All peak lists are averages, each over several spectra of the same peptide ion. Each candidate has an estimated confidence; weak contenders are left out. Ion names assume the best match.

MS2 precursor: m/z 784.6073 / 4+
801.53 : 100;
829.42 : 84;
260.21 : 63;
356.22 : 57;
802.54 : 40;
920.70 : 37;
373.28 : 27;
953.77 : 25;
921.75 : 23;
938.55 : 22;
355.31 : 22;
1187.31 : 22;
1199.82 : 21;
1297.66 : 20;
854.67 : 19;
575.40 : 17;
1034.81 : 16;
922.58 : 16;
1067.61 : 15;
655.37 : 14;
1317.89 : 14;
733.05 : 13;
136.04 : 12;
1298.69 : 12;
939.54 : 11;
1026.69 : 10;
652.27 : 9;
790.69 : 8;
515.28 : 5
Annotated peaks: 136.04 Y immonium; 260.21 b2 or y2; 355.31 b3-H2O; 356.22 b3-NH3; 373.28 b3; 575.40 y4; 733.05 y17+++; 801.53 y6; 802.54 y6 isotope; 829.42 y20+++; 854.67 b14-H2O++ or b21+++; 920.70 y14++; 938.55 y7; 939.54 y7 isotope; 1034.81 y16++; 1067.61 y8; 1199.82 y19++; 1297.66 y10; 1298.69 y10 isotope
Proposed peptide: QMLMFSSDQDLHEYITEEHPEWELK (90%)
Modifications: none
Elemental formula: C139H203N33O46S2
Share of listed intensity explained: 81%

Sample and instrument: The origin of the sample is Zea mays. Tandem mass spectra were obtained by HCD. The fragment scans are low resolution (about ±0.5 m/z).